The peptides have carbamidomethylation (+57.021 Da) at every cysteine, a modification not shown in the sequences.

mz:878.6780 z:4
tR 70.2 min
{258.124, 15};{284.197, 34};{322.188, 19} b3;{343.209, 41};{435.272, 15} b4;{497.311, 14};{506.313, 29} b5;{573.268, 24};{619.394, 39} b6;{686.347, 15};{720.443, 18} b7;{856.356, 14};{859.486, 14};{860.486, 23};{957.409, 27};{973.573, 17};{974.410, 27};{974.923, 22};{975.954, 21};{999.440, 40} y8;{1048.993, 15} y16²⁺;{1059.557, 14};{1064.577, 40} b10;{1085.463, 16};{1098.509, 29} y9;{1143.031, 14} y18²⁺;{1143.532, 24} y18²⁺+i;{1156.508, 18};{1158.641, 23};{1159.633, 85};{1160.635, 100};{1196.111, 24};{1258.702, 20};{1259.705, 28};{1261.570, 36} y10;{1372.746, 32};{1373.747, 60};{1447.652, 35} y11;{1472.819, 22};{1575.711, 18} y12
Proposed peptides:
- LAHLAITTQDYSTFNFLQWYVAEQHEEEK	90%
Chemical formula: C161H231N39O50
Calculated monoisotopic mass: 3510.6732 Da
Intensity explained: 33%
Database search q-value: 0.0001
Organism: Photorhabdus laumondii
Observed mass: 3510.683 Da
Order not shown by the fragments: L1-H3, T8-D10, S12-T13, F14-L17, A22-K29
Apparently also in the isolation window: IAVVNVGEIFQQLPAR [z=2] - b3 284.197, y3 343.209, b5 497.311, y7 859.486, y10 1158.641

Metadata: Biological source: Photorhabdus laumondii. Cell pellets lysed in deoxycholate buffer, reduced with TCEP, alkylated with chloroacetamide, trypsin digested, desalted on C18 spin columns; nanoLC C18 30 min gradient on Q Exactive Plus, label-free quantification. The peptides result from digestion with trypsin.